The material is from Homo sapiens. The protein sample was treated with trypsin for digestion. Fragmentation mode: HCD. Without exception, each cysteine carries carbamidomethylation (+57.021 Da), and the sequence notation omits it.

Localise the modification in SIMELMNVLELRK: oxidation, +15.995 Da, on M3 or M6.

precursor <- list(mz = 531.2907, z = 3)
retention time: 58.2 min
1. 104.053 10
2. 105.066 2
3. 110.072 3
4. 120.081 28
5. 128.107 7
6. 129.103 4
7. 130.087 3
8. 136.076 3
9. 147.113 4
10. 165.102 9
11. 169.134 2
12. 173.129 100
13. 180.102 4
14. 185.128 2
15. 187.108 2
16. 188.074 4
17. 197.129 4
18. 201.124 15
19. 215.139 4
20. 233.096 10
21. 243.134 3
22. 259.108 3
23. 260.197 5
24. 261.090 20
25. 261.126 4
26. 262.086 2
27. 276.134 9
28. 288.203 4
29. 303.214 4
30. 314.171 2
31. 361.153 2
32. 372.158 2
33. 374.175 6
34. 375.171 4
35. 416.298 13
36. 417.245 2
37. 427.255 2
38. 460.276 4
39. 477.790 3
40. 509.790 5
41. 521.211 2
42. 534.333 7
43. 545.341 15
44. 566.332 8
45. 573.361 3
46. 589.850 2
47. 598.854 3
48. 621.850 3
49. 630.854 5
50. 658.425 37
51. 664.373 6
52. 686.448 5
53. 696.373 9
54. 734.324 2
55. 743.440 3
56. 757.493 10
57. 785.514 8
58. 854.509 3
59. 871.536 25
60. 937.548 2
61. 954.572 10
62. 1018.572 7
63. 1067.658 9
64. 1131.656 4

What is seen for y8^2 at 509.790, y9^2 at 566.332 and y8 at 1018.572 fits M6 and does not fit M3. SIMELM(ox)NVLELRK, modified at M6.

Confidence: very high
Fragment annotation:
  104.05 immonium M
  129.10 y1-H2O
  130.09 y1-NH3
  147.11 y1
  173.13 a2
  201.12 b2
  215.14 int. EL-CO
  233.10 int. ME-CO
  243.13 int. EL
  261.09 int. ME
  261.13 int. LM(ox)
  262.09 int. M(ox)N
  303.21 y2
  361.15 int. M(ox)NV
  374.18 int. IME
  375.17 int. LM(ox)N
  416.30 y3
  477.79 y8-CH4SO^2
  509.79 y8^2
  521.21 int. MELM(ox)
  534.33 y9-CH4SO^2
  545.34 y4
  566.33 y9^2
  598.85 y10-CH4SO^2
  621.85 y10-H2O^2
  630.85 y10^2
  658.43 y5
  664.37 y11-CH4SO^2
  696.37 y11^2
  757.49 y6
  854.51 y7-NH3
  871.54 y7
  954.57 y8-CH4SO
  1018.57 y8
  1067.66 y9-CH4SO
  1131.66 y9